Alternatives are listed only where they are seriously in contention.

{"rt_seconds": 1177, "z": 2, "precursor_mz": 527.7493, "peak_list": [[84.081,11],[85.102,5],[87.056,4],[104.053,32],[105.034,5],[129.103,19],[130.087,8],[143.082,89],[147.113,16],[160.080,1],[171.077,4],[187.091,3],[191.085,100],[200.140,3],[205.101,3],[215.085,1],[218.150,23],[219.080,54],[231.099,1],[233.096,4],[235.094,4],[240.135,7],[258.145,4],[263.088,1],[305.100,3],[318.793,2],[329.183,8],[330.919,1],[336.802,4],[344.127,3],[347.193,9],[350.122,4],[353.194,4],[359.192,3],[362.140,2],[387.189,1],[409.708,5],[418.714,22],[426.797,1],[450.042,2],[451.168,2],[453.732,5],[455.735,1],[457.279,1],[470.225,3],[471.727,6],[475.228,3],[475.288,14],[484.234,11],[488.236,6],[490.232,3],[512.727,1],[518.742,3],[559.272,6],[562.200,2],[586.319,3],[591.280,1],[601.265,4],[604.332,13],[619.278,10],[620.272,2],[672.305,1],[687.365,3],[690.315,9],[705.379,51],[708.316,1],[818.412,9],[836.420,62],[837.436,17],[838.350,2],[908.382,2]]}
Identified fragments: 147.113 [y1 +K]; 218.150 [y2 +A]; 347.193 [y3 +E]; 475.288 [y4 +K]; 604.332 [y5 +E]; 705.379 [y6 +T]; 353.194 [y6 2+]; 836.420 [y7 +M]; 418.714 [y7 2+]; 484.234 [y8 2+ +M]; 219.080 [b2 +SM]; 350.122 [b3 +M]; 451.168 [b4 +T]; 908.382 [b8]; 129.103 [y1-H2O]; 130.087 [y1-NH3]; 200.140 [y2-H2O]; 329.183 [y3-H2O]; 457.279 [y4-H2O]; 586.319 [y5-H2O]; 687.365 [y6-H2O]; 818.412 [y7-H2O]; 409.708 [y7-H2O 2+]; 475.228 [y8-H2O 2+]; 562.200 [b5-H2O]; 191.085 [a2]; 518.742 [precursor-H2O 2+]; 205.101 [int MT-CO]; 215.085 [int MT-H2O]; 231.099 [int TE]; 233.096 [int MT]; 235.094 [int MM-CO]; 240.135 [int EK-H2O]; 258.145 [int EK]; 263.088 [int MM]; 344.127 [int MTE-H2O]; 359.192 [int TEK]; 362.140 [int MTE]; 387.189 [int EKE]; 488.236 [int TEKE]; 490.232 [int MTEK]; 84.081 [immonium K-NH3]; 104.053 [immonium M]
Top hit: SMMTEKEAK - 0.99
Calculated monoisotopic mass: 1053.4835 Da
Matched intensity: 74%
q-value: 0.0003
Observed mass: 1053.484 Da

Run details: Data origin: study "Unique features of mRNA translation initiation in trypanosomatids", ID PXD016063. Species in the dataset: Leishmania tarentolae and Trypanosoma cruzi strain CL Brener. Proteolysis: trypsin. Spectra were acquired on Q Exactive.